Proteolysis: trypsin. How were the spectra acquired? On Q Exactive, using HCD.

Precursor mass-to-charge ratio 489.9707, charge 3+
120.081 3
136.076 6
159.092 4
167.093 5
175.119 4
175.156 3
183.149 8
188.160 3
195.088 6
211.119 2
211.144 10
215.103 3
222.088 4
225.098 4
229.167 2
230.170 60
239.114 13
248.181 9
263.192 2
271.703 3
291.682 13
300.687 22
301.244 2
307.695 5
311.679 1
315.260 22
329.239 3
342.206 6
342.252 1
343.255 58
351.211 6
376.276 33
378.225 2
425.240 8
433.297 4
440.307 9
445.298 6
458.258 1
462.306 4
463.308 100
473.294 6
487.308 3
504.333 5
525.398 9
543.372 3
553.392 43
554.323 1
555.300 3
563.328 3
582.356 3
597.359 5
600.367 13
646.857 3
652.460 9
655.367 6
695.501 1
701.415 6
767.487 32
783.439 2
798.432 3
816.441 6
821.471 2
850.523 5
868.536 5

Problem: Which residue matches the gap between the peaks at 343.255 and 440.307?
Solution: The spacing of 97.052 matches proline (P), whose residue mass is 97.053.

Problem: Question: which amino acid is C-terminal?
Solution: Residue: lysine (K).

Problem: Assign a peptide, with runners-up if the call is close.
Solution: [TMT6plex]-LPLVDTHSK[TMT6plex]
How sure: very high
Also possible: nothing close

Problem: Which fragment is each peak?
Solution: 183.149 is int(PL-CO), 211.119 is int(TH-CO), 211.144 is int(PL), 215.103 is int(VD), 225.098 is int(HS), 230.170 is whole tag, 239.114 is int(TH), 291.682 is y3-H2O 2+, 300.687 is y3 2+, 315.260 is a1, 342.206 is y4-H2O 2+, 343.255 is b1, 351.211 is y4 2+, 376.276 is y1, 425.240 is int(PLVD), 440.307 is b2, 445.298 is y2-H2O, 458.258 is y6 2+, 463.308 is y2, 525.398 is a3, 553.392 is b3, 554.323 is y8-H2O 2+, 563.328 is y8 2+, 582.356 is y3-H2O, 600.367 is y3, 652.460 is b4, 701.415 is y4, 767.487 is b5, 798.432 is y5-H2O, 816.441 is y5, 850.523 is b6-H2O, 868.536 is b6